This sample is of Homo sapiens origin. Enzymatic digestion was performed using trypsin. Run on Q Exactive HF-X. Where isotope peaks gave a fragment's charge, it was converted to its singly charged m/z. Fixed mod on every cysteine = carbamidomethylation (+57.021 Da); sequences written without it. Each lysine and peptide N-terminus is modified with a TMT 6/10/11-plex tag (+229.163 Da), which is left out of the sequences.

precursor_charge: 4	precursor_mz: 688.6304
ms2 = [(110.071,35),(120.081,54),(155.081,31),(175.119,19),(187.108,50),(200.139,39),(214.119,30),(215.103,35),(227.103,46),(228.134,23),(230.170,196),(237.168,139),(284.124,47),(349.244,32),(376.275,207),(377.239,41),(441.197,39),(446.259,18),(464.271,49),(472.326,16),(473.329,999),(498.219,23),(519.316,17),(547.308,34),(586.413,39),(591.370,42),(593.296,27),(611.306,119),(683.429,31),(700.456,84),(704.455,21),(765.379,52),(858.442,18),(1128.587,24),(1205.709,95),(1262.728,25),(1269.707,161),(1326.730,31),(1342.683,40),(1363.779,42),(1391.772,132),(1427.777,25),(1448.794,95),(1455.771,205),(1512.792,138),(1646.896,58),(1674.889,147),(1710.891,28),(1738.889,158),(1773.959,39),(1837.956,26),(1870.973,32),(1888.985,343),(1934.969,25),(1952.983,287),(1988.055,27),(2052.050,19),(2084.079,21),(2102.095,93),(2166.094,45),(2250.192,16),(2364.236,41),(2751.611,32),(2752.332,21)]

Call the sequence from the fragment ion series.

Precursor (4+) at m/z 688.6304: neutral mass 2750.492 Da.

y ladder as read from the C-terminus, with water plus a proton (19.018) as the base:
y1 376.275: +357.257 = K(+229.16)
y2 473.329: +97.054 = P
y3 586.413: +113.084 = L/I
y4 700.456: +114.043 = N
End of the y ladder to MH+: 2051.04 = an open gap

b series, N-terminal residue first, counted from a proton (1.007):
b1 377.239: +376.232 = F with the terminal +229.16
b2 464.271: +87.032 = S
b3 611.306: +147.035 = M(+15.99)
b5 765.379: +154.073 = perhaps G + P (order unknown)
b7 1269.707: +504.328 = perhaps F + K(+229.16) (order unknown)
b8 1326.730: +57.023 = G
b9 1455.771: +129.041 = E
b10 1512.792: +57.021 = G
b12 1738.889: +226.097 = perhaps E + P (order unknown)
b13 1837.956: +99.067 = V
b14 1952.983: +115.027 = D
b15 2052.050: +99.067 = V
b16 2166.094: +114.044 = N
MH+ - H2O - last b ion: 567.40 = an open gap

From these steps alone: FSM[Oxidation][gap 154.073][gap 504.328]GEG[gap 226.097]VDVNLPK. Any L could be I.

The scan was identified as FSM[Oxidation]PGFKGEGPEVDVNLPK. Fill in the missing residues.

The gap of 154.073 is PG, calculated 154.074.
The gap of 504.328 is FK[TMT6plex], calculated 504.326.
The gap of 226.097 is PE, calculated 226.095.
The peptide's calculated mass is 2750.492 Da.

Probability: 99%
Fragment annotation: y1 = 376.275, y2 = 473.329, y2^2+ = 237.168, y3 = 586.413, y4 = 700.456, b1 = 377.239, b2 = 464.271, b3 = 611.306, b5 = 765.379, b7 = 1269.707, b8 = 1326.730, b9 = 1455.771, b10 = 1512.792, b12 = 1738.889, b13 = 1837.956, b14 = 1952.983, b15 = 2052.050, b16 = 2166.094, y4-NH3 = 683.429, b2-H2O = 446.259, b3-CH4SO = 547.308, b3-H2O = 593.296, b7-CH4SO = 1205.709, b8-CH4SO = 1262.728, b9-CH4SO = 1391.772, b10-CH4SO = 1448.794, b12-CH4SO = 1674.889, b13-CH4SO = 1773.959, b14-CH4SO = 1888.985, b14-H2O = 1934.969, b15-CH4SO = 1988.055, b16-CH4SO = 2102.095, a1 = 349.244, a9 = 1427.777, a12 = 1710.891, PG internal = 155.081, VD-CO internal = 187.108, NL-CO internal = 200.139, VN internal = 214.119, VD internal = 215.103, PE internal = 227.103, NL internal = 228.134, EGP internal = 284.124, PEVD internal = 441.197, imm(F) = 120.081, intact tag = 230.170